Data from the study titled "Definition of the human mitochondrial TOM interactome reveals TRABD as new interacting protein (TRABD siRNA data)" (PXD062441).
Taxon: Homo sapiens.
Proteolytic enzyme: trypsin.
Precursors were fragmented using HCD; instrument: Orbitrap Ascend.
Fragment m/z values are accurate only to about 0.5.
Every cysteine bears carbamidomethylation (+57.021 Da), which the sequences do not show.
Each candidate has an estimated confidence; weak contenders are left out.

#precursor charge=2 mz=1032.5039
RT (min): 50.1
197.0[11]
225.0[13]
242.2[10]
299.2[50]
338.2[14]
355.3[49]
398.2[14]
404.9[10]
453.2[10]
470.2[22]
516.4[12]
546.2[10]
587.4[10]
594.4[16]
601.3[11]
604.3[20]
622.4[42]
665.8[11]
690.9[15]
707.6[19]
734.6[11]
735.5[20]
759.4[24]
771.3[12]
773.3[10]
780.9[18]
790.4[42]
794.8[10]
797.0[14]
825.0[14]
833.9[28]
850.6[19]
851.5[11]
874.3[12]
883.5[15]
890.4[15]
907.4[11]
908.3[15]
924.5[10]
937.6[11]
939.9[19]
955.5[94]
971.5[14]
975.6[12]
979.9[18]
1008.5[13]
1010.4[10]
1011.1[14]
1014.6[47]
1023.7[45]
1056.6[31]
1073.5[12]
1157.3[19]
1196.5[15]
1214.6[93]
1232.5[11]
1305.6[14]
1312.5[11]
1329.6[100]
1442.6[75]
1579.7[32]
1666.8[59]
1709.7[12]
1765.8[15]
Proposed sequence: NALVSHLDGTTPVCEDIGR[Label:13C(6)15N(4)]
P(correct): 0.99
Mass error: -2.4 ppm
Intensity explained: 71%
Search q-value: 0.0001
Residues whose order the peaks leave open: A2-L3, P12-V13, C14-E15, G18-R19
Ion assignments:
  1329.6 y12
  955.5 y8
  1214.6 y11
  1442.6 y13
  1666.8 y15
  299.2 b3
  355.3 y3
  1023.7 precursor-18^2
  622.4 b6
  790.4 y14^2
  1579.7 y14
  1056.6 y9
  833.9 y15^2
  759.4 y6
  470.2 y4
  604.3 b6-18
  735.5 b7
  850.6 b8
  594.4 a6
  883.5 y16^2
  1196.5 y11-18
  890.4 b9-17
  1765.8 y16
  398.2 b4
  1305.6 b13
  338.2 y3-17
  1008.5 b10
  1709.7 b16
  975.6 y18^2
  1312.5 y12-17
  907.4 b9
  851.5 b8 isotope
  453.2 y4-17
  242.2 y2